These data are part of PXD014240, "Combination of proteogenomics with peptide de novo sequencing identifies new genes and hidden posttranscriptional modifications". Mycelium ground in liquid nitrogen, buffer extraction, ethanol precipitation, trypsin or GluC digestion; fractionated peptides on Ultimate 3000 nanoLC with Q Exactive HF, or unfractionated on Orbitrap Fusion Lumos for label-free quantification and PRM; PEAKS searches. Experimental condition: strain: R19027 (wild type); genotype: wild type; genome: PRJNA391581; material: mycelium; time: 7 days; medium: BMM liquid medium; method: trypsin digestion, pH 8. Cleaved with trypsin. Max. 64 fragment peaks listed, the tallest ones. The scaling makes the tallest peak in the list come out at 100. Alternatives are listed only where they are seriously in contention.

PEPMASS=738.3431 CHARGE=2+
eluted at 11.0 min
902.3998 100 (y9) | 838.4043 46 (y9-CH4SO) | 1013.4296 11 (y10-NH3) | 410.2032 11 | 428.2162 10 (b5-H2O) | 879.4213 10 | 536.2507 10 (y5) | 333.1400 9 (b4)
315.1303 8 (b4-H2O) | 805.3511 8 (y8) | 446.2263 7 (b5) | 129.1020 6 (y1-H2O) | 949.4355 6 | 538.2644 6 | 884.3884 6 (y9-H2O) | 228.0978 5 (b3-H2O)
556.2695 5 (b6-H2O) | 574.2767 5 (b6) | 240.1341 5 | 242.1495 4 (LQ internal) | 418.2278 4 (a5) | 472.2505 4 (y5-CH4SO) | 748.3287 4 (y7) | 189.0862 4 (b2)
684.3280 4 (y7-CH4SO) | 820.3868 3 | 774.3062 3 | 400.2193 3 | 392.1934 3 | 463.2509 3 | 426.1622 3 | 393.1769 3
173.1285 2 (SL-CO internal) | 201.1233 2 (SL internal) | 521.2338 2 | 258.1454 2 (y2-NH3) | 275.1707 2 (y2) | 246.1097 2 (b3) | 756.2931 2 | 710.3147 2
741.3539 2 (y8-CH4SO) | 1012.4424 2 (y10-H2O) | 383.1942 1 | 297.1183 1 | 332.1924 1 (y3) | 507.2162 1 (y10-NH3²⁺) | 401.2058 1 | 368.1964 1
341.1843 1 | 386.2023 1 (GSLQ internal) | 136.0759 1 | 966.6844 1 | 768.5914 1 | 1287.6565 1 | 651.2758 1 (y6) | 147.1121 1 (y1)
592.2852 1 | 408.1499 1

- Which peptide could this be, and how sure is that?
  STGSLQPGPDGM[Oxidation]GQK
Est. probability: 0.99